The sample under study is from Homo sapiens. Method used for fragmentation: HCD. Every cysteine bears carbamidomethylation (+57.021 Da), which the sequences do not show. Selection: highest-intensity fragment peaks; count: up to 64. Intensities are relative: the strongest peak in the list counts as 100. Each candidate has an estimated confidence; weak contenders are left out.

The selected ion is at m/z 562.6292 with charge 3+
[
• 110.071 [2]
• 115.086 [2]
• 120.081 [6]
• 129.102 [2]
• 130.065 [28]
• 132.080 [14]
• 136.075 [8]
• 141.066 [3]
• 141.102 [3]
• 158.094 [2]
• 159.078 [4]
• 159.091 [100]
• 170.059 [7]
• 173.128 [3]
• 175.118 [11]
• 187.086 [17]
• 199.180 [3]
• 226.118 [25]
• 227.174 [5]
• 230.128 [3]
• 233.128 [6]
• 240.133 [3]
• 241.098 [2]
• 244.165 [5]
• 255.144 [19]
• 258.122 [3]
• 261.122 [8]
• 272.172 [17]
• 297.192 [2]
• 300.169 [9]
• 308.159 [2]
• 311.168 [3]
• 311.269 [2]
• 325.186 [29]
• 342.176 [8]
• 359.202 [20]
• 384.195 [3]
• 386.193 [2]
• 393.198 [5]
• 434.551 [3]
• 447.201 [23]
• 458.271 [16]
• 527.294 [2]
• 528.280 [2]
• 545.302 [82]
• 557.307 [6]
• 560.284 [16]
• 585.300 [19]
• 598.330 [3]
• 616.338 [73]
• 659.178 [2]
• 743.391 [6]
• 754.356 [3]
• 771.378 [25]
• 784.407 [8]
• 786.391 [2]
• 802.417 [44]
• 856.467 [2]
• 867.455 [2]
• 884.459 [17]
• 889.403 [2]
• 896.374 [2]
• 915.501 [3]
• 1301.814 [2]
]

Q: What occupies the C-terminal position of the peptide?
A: Arginine, R.

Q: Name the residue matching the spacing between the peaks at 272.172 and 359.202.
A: A gap of 87.030 fits serine (S), residue mass 87.032.

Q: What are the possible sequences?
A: PQVPYWLWASVSPR
Probability correct: 0.99

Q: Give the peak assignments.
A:
ion	m/z
Imm-Y	136.075
internal AS-H2O	141.066
y1-NH3	158.094
internal AS	159.078
Imm-W	159.091
y1	175.118
b2	226.118
internal WA-CO	230.128
internal PY-CO	233.128
y2-NH3	255.144
internal WA	258.122
internal PY	261.122
y2	272.172
a3	297.192
internal WL	300.169
b3-NH3	308.159
b3	325.186
y3-NH3	342.176
y3	359.202
y7-NH3(2+)	393.198
internal PYW	447.201
y4	458.271
y5-H2O	527.294
y5-NH3	528.280
y5	545.302
a5	557.307
internal PYWL	560.284
b5	585.300
y6-H2O	598.330
y6	616.338
b6-NH3	754.356
b6	771.378
y7-H2O	784.407
y7	802.417
a7	856.467
b7	884.459
y8	915.501

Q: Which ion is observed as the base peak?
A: The ion observed at m/z 159.091 is Imm-W. It represents the immonium ion of tryptophan.

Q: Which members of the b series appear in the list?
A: b2, b3, b5, b6 and b7.

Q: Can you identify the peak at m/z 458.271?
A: The annotation at m/z 458.271 is y4, which stands for the last 4 residues (VSPR), charge 1+.

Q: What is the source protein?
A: Interleukin-1 receptor type 2 (IL1R2, P27930), residues 51 to 64.